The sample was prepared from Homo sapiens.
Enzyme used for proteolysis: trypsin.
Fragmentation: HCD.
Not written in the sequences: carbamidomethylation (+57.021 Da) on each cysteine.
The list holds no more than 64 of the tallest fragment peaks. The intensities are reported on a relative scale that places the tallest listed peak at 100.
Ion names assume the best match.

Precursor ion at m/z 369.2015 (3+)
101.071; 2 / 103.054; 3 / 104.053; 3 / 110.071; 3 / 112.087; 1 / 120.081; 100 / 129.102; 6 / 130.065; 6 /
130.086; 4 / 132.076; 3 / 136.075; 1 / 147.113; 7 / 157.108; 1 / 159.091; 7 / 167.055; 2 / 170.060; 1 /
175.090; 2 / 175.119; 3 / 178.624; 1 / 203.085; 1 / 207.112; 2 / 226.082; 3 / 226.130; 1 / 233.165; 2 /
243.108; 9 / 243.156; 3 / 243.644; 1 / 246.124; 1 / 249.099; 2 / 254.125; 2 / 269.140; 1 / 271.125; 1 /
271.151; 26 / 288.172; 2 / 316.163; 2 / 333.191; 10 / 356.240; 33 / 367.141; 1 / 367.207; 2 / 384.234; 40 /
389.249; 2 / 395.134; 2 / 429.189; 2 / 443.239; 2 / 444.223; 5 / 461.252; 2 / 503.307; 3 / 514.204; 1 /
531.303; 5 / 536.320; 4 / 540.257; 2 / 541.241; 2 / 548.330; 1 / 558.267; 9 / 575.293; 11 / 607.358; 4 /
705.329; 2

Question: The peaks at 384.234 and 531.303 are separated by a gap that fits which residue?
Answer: The gap equals 147.069 and corresponds to phenylalanine (F), which has a residue mass of 147.068.

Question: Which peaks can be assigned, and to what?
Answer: 147.113 -> y1 +K | 333.191 -> y2 +W | 461.252 -> y3 +Q | 575.293 -> y4 +N | 271.151 -> b2 +RN | 384.234 -> b3 +L | 531.303 -> b4 +F | 129.102 -> y1-H2O | 130.086 -> y1-NH3 | 316.163 -> y2-NH3 | 443.239 -> y3-H2O | 444.223 -> y3-NH3 | 558.267 -> y4-NH3 | 705.329 -> y5-NH3 | 254.125 -> b2-NH3 | 367.207 -> b3-NH3 | 243.156 -> a2 | 356.240 -> a3 | 503.307 -> a4 | 243.108 -> int. NQ | 429.189 -> int. NQW | 101.071 -> Imm-Q | 112.087 -> Imm-R-NH3 | 120.081 -> Imm-F | 159.091 -> Imm-W

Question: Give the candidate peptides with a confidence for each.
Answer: RNLFNQWK (prob. 99%)

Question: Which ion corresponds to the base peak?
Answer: The signal at m/z 120.081 is annotated Imm-F: the immonium ion of phenylalanine.

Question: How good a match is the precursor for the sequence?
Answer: The expected m/z is 369.2016, making the error -0.2 ppm.